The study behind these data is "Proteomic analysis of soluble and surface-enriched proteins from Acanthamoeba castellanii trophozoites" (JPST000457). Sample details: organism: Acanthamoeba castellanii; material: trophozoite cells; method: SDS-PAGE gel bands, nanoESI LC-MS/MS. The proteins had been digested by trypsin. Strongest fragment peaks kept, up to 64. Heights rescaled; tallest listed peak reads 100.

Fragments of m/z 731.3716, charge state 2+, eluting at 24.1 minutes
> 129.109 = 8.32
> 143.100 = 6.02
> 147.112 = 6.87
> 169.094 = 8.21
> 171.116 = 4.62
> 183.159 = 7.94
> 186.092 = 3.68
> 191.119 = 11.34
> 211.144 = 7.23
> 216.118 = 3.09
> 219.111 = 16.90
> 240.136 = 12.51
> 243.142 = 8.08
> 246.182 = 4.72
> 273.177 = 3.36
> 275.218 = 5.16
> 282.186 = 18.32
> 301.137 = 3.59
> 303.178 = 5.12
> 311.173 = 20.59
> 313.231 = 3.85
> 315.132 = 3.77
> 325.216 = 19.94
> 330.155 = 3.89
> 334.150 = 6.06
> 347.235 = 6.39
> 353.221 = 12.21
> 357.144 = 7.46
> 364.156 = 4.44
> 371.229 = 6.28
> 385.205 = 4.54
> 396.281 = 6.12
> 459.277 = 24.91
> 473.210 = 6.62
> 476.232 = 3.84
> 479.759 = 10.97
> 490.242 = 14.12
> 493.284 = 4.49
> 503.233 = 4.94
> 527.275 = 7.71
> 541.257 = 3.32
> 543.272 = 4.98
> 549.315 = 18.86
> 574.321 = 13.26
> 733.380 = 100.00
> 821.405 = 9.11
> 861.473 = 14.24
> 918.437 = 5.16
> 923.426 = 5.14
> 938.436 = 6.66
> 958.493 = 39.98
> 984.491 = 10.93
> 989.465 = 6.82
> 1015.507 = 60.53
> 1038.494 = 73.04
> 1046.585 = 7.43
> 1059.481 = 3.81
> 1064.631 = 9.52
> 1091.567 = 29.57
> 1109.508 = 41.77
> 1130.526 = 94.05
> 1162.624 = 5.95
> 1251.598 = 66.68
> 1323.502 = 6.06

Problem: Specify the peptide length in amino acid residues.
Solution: The peptide is 15 residues long.

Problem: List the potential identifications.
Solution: {"LPAAASGDMVMATVK": "confident"}

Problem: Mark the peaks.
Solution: 147.112 = y1; 211.144 = b2; 240.136 = internal PAA; 246.182 = y2; 282.186 = b3; 311.173 = internal PAAA; 347.235 = y3; 353.221 = b4; 476.232 = y9++; 493.284 = b6-H2O; 549.315 = y5; 1038.494 = y10; 1251.598 = y13

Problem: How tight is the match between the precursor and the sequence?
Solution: m/z calculated: 731.3756. Resulting error: -5.5 ppm.

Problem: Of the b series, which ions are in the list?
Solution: b2, b3 and b4.

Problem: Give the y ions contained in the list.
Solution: y1, y2, y3, y5, y9, y10 and y13.

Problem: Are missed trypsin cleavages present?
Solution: Zero missed sites.